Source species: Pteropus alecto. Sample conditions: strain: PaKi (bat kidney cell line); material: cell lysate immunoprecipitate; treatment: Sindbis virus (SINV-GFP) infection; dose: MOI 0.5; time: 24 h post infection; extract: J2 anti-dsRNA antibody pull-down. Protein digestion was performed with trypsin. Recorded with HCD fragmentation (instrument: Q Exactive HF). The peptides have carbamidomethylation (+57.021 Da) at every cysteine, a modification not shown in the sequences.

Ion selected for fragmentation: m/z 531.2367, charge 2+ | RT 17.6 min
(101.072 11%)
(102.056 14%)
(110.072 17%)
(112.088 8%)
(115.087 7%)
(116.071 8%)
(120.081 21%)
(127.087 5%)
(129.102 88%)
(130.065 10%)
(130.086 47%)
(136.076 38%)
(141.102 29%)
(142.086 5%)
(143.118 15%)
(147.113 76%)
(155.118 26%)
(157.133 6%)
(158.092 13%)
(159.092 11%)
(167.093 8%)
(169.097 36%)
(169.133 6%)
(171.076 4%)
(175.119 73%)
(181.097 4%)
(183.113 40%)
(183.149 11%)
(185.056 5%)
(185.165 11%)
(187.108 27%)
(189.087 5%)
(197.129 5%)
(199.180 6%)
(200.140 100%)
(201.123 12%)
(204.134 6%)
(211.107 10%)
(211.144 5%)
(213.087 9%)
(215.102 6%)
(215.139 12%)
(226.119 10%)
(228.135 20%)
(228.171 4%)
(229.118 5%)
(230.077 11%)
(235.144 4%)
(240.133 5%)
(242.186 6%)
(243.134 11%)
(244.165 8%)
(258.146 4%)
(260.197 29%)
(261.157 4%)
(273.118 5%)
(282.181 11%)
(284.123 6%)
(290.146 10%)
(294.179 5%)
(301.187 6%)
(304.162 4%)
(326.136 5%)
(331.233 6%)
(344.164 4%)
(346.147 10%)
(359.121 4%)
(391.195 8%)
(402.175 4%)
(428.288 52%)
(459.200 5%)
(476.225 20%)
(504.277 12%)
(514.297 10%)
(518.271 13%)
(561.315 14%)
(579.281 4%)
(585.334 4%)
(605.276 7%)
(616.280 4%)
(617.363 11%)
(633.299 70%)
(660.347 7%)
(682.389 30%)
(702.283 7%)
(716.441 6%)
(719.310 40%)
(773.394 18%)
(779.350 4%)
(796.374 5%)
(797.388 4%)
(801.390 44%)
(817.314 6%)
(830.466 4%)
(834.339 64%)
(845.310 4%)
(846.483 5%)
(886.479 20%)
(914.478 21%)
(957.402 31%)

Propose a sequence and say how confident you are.
NLDNEWDR (confidence 99%)

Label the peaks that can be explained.
102.056 is Imm-E, 112.088 is Imm-R-NH3, 158.092 is y1-NH3, 159.092 is Imm-W, 175.119 is y1, 200.140 is a2, 211.107 is b2-NH3, 228.135 is b2, 273.118 is y2-NH3, 290.146 is y2, 326.136 is b3-NH3, 359.121 is internal DNE, 459.200 is y3-NH3, 476.225 is y3, 702.283 is y5-NH3, 719.310 is y5, 817.314 is y6-NH3, 834.339 is y6